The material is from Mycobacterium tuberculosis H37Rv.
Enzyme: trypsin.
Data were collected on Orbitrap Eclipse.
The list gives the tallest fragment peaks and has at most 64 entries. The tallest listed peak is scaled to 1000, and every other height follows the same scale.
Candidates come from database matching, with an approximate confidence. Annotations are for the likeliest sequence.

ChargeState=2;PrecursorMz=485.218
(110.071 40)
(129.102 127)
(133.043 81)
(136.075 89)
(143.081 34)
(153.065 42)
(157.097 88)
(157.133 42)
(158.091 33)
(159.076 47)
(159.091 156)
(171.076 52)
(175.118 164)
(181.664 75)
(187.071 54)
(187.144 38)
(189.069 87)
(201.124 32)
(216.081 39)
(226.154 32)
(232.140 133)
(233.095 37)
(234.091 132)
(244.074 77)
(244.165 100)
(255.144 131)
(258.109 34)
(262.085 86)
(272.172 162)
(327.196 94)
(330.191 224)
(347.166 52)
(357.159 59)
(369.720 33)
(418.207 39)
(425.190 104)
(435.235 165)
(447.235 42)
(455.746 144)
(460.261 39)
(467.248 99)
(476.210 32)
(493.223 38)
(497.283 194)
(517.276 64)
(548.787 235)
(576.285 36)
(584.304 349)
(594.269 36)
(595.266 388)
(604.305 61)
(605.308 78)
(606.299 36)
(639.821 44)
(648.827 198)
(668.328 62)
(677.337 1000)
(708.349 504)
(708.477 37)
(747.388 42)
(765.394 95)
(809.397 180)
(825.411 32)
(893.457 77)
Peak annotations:
175.12,y1
272.17,y2
435.24,y3
595.27,y4
708.35,y5
809.40,y6
262.09,b2
158.09,y1-NH3
255.14,y2-NH3
418.21,y3-NH3
244.07,b2-H2O
357.16,b3-H2O
133.04,a1
234.09,a2
476.21,precursor-H2O 2+
136.08,immonium Y
Match: C(+57.02)TLC(+57.02)YPR
ID confidence: 99%
Modifications: carbamidomethylation on C1 and carbamidomethylation on C4
Calculated monoisotopic mass: 968.4208 Da
Matched intensity: 32%
Bonds covered: 6 of 6
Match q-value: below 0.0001
Precursor neutral mass: 968.421 Da